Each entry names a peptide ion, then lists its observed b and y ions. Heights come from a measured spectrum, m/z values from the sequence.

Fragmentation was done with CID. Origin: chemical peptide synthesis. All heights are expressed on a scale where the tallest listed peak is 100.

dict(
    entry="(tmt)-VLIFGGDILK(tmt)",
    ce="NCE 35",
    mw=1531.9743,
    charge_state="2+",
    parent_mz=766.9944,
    mz=np.array([329.239, 376.276, 442.323, 489.360, 546.337, 555.407, 602.444, 702.475, 717.471, 759.497, 774.492, 816.518, 831.514, 931.545, 978.582, 1044.629, 1091.666, 1157.713, 1204.750]),
    intensity=np.array([46.0, 36.0, 82.0, 24.0, 1.0, 85.0, 71.0, 45.0, 10.0, 5.0, 15.0, 6.0, 63.0, 56.0, 100.0, 16.0, 41.0, 19.0, 47.0]),
    annotation=["b1", "y1", "b2", "y2", "y8++", "b3", "y3", "b4", "y4", "b5", "y5", "b6", "y6", "b7", "y7", "b8", "y8", "b9", "y9"]
)

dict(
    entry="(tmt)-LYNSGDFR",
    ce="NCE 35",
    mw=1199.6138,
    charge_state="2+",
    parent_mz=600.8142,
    mz=np.array([175.119, 322.187, 343.254, 506.318, 620.361, 707.393, 858.374, 879.441, 1026.509]),
    intensity=np.array([1.0, 83.0, 2.0, 2.0, 2.0, 1.0, 3.0, 100.0, 2.0]),
    annotation=["y1", "y2", "b1", "b2", "b3", "b4", "y7", "b6", "b7"]
)

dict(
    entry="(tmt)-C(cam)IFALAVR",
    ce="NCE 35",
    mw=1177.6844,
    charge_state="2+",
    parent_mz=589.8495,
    mz=np.array([175.119, 274.187, 345.224, 390.201, 458.309, 503.285, 529.346, 650.353, 676.414, 721.390, 789.498, 834.474, 905.512, 1004.580]),
    intensity=np.array([22.0, 4.0, 7.0, 50.0, 10.0, 29.0, 13.0, 23.0, 48.0, 66.0, 58.0, 71.0, 100.0, 55.0]),
    annotation=["y1", "y2", "y3", "b1", "y4", "b2", "y5", "b3", "y6", "b4", "y7", "b5", "b6", "b7"]
)

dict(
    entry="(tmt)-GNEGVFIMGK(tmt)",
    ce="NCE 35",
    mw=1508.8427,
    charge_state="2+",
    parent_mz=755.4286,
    mz=np.array([287.192, 376.276, 401.235, 412.749, 433.297, 490.794, 530.277, 564.338, 587.299, 677.422, 686.367, 824.490, 833.435, 923.559, 946.520, 980.580, 1077.560, 1109.623, 1134.582, 1223.666]),
    intensity=np.array([8.0, 25.0, 19.0, 1.0, 63.0, 2.0, 71.0, 100.0, 39.0, 59.0, 74.0, 99.0, 74.0, 16.0, 73.0, 89.0, 43.0, 13.0, 18.0, 11.0]),
    annotation=["b1", "y1", "b2", "y5++", "y2", "y7++", "b3", "y3", "b4", "y4", "b5", "y5", "b6", "y6", "b7", "y7", "b8", "y8", "b9", "y9"]
)

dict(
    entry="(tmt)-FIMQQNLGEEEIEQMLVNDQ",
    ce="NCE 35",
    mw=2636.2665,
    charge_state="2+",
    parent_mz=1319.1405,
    mz=np.array([376.146, 475.215, 490.323, 588.299, 621.363, 719.339, 749.422, 847.398, 877.480, 976.440, 991.523, 1089.525, 1104.607, 1161.629, 1218.567, 1290.671, 1347.610, 1419.714, 1476.652, 1533.674, 1548.757, 1646.758, 1661.841, 1760.801, 1790.883, 1888.859, 1918.942]),
    intensity=np.array([3.8, 7.7, 11.5, 15.4, 15.4, 23.1, 23.1, 23.1, 46.2, 26.9, 30.8, 38.5, 80.8, 26.9, 46.2, 100.0, 15.4, 30.8, 7.7, 15.4, 46.2, 7.7, 73.1, 11.5, 34.6, 7.7, 15.4]),
    annotation=["y3", "y4", "b2", "y5", "b3", "y6", "b4", "y7", "b5", "y8", "b6", "y9", "b7", "b8", "y10", "b9", "y11", "b10", "y12", "y13", "b11", "y14", "b12", "y15", "b13", "y16", "b14"]
)

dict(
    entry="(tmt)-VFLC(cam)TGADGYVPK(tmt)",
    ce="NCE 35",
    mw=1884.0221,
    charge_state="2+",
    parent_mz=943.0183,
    mz=np.array([329.239, 376.276, 473.328, 476.307, 568.811, 572.397, 589.391, 735.460, 749.422, 778.903, 792.482, 850.469, 907.509, 978.546, 1035.567, 1093.555, 1136.615, 1150.576, 1296.646, 1313.640, 1409.730, 1412.708, 1509.761, 1556.798]),
    intensity=np.array([8.0, 11.0, 100.0, 14.0, 1.0, 9.0, 15.0, 3.0, 15.0, 1.0, 79.0, 10.0, 26.0, 21.0, 10.0, 97.0, 10.0, 6.0, 8.0, 21.0, 5.0, 44.0, 1.0, 8.0]),
    annotation=["b1", "y1", "y2", "b2", "y9++", "y3", "b3", "y4", "b4", "y12++", "y5", "b5", "y6", "y7", "y8", "b8", "y9", "b9", "y10", "b10", "y11", "b11", "b12", "y12"]
)